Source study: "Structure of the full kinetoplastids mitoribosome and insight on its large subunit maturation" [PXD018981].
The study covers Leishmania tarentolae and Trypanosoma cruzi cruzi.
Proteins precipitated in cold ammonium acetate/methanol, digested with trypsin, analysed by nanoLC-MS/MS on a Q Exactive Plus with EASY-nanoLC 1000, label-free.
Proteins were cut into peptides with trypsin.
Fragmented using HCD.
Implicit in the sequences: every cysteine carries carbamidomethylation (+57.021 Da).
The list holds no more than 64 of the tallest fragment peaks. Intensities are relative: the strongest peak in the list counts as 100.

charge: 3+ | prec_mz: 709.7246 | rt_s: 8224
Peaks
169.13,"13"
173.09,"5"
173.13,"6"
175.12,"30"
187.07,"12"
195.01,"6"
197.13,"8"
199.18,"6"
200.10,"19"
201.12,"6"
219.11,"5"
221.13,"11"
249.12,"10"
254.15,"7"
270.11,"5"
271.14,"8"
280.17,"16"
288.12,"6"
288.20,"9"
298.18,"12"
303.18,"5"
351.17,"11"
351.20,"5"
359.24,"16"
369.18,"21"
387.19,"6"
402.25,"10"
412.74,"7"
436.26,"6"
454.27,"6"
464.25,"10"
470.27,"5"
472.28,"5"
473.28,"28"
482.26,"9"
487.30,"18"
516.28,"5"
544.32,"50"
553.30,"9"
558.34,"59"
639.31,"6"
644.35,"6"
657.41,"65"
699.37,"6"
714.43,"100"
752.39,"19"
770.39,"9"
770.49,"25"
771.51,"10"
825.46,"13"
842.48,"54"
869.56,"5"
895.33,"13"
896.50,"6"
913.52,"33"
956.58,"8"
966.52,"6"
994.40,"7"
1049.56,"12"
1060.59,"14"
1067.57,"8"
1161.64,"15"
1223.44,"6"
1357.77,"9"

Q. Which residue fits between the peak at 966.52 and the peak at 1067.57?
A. Subtraction gives 101.05, which matches the residue mass of threonine (T) (101.05).

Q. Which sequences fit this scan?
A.
1. EGLSIAQAPVTFAQGVAQAIR | near certain

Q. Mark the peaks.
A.
169.13	internal PV-28
173.13	internal LS-28
175.12	y_1
187.07	b_2
197.13	internal PV
200.10	internal AQ
201.12	internal LS
219.11	internal FA
221.13	internal TF-28
249.12	internal TF
271.14	internal AQA
280.17	internal PVT-18
288.20	y_2
298.18	internal PVT
359.24	y_3
369.18	b_4-18
387.19	b_4
470.27	y_4-17
482.26	b_5-18
487.30	y_4
516.28	internal PVTFA
553.30	b_6-18
558.34	y_5
657.41	y_6
699.37	b_7
714.43	y_7
752.39	b_8-18
825.46	y_8-17
842.48	y_8
896.50	y_9-17
913.52	y_9
966.52	b_10
1049.56	b_11-18
1060.59	y_10
1067.57	b_11
1161.64	y_11
1357.77	y_13

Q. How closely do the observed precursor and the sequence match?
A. The theoretical value, m/z 709.7234, yields a relative error of +1.7 ppm.